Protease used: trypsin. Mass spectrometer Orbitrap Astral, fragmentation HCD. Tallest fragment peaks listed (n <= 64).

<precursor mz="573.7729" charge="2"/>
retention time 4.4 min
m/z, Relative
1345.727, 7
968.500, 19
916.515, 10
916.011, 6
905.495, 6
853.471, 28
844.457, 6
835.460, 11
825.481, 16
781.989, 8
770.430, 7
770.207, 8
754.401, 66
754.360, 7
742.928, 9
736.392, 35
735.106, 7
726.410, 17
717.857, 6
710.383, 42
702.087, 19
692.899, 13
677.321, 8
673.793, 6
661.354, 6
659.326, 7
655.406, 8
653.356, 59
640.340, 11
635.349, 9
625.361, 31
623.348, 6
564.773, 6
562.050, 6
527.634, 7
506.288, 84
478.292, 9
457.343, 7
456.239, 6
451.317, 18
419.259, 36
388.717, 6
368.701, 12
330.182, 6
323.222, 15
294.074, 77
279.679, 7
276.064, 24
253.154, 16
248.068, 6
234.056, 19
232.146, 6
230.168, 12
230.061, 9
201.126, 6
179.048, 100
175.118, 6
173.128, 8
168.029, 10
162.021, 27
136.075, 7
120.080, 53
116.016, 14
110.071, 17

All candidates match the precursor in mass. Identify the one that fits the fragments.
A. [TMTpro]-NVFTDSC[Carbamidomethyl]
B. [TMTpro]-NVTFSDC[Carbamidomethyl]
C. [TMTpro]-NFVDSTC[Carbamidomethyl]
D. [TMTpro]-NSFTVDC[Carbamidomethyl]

Best fit: D
For the b and y ions, the match counts are 3 for A, 5 for B, 3 for C and 8 for D.

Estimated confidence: 99%
Assignments: imm. F at 120.080, y1 at 179.048, y2-H2O at 276.064, y2 at 294.074, b1 at 419.259, a2 at 478.292, b2 at 506.288, precursor-H2O 2+ at 564.773, a3 at 625.361, b3-H2O at 635.349, b3 at 653.356, a4 at 726.410, b4-H2O at 736.392, b4 at 754.401, a5 at 825.481, b5-H2O at 835.460, b5 at 853.471, b6 at 968.500